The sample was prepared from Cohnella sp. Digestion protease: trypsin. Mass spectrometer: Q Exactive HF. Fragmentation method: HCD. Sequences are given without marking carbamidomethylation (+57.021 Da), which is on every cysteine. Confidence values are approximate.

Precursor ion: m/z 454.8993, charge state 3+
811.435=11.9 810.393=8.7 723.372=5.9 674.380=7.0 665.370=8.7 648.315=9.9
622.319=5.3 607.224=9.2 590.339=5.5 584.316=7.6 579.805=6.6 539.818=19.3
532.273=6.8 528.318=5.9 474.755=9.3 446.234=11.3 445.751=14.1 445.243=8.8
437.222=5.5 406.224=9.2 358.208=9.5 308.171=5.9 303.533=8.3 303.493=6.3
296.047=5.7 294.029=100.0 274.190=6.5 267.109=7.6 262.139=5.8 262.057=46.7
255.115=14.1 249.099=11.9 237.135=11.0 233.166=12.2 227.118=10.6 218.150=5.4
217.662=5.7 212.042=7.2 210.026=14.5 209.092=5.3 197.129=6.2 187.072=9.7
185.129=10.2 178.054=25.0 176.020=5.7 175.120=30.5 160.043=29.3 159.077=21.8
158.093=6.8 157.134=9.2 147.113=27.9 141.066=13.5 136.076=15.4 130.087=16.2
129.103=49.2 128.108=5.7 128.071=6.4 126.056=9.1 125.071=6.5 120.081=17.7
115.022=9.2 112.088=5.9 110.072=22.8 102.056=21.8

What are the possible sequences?
1. GELDHHTADIVR (99%)

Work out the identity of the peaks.
y1 175.12 | y2 274.19 | y6 674.38 | y7 811.44 | y7++ 406.22 | y8++ 474.76 | y9++ 532.27 | b2 187.07 | y1-NH3 158.09 | y10-H2O++ 579.81 | a2 159.08 | immonium E 102.06 | immonium H 110.07 | immonium R-NH3 112.09

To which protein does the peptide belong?
Anti-sigma F factor antagonist (DFP98_14418, A0A3D9I1Z8, Cohnella phaseoli), residues 41 to 52 (shared; other genes: 1).

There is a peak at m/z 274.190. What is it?
What appears at m/z 274.190 is y2, namely the last 2 residues (VR), charge 1+.

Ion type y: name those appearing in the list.
y1, y2, y6, y7, y8 and y9.

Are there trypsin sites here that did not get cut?
There are none.